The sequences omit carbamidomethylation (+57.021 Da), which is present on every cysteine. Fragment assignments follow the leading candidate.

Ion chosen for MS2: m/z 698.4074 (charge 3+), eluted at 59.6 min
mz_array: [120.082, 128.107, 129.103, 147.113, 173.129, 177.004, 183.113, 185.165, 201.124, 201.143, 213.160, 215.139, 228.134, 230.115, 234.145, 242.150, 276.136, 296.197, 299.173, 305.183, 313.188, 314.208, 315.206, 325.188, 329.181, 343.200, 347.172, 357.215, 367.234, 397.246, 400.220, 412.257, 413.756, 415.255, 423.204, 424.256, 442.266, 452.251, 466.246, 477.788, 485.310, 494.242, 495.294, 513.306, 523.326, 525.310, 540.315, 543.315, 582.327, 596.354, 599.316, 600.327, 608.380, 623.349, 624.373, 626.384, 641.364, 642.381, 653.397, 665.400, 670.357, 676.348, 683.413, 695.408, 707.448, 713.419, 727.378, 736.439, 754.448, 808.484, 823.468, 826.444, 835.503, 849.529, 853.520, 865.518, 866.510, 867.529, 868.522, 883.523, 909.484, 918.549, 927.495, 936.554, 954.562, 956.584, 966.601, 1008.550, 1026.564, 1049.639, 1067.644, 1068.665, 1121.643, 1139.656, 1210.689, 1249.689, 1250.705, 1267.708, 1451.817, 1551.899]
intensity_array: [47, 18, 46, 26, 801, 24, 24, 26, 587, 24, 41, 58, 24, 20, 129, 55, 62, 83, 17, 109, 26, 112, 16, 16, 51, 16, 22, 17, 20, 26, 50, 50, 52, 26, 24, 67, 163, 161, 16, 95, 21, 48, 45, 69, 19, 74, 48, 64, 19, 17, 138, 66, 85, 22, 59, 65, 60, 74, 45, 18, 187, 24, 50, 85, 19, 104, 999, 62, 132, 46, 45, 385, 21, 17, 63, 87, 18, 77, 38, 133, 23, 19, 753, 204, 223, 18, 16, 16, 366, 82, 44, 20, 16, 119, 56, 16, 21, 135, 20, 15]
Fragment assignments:
120.082 imm(F)
129.103 y1-18
147.113 y1
173.129 a2
183.113 b2-18
185.165 VL-28 internal
201.124 b2
213.160 VL internal
215.139 LT internal
228.134 GAV internal
230.115 TGA internal
234.145 y2
242.150 AVA internal
276.136 GAF internal
296.197 b3-18
299.173 GAVA internal
305.183 y3
313.188 ALGA internal
314.208 b3
329.181 TGAV internal
343.200 LTGA internal
357.215 VTVG internal
397.246 b4-18
415.255 b4
423.204 GAFF internal
452.251 y4
525.310 b6-18
543.315 b6
599.316 y5
624.373 b7-18
642.381 b7
670.357 y6
695.408 b8-18
713.419 b8
727.378 y7
808.484 b9-18
826.444 y8
865.518 b10-18
883.523 b10
909.484 y9-18
927.495 y9
936.554 b11-18
954.562 b11
1008.550 y10-18
1026.564 y10
1049.639 b12-18
1067.644 b12
1121.643 y11-18
1139.656 y11
1210.689 y12
1249.689 y13-18
1267.708 y13
1451.817 y15
First choice: TVLTGAVALGALVTVGAFFASK 0.99
Modifications: none | Protein's organism: Homo sapiens

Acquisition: Origin (species): Homo sapiens. Digest: trypsin. MS2 fragmentation method: HCD.